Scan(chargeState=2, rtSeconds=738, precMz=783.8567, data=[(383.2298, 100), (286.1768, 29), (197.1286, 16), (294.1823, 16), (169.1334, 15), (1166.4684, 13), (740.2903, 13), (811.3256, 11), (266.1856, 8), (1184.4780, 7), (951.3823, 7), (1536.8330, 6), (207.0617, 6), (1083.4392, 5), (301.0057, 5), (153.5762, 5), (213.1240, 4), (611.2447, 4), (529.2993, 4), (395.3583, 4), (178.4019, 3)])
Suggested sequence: AEADSHEASAGGTPPVA
Conf.: fairly confident, 90%
Next best: none
Modifications: none
Molecular formula: C64H99N19O27
Intensity explained: 84%
Backbone bonds with an ion: 6 of 16
Species: Nitrospira moscoviensis
Order taken from the database: A1-H6, S9-G12, P15-A17
Peak assignments:
y4	383.2298
y3	286.1768
internal PV	197.1286
internal PPV	294.1823
internal PV-CO	169.1334
b13-H2O	1166.4684
b7	740.2903
b8	811.3256
b13	1184.4780
b10-H2O	951.3823
b12	1083.4392
b6	611.2447

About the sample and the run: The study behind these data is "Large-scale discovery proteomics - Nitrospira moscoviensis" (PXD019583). The sample was prepared from Nitrospira moscoviensis. The protease here was trypsin. Spectra from Q Exactive.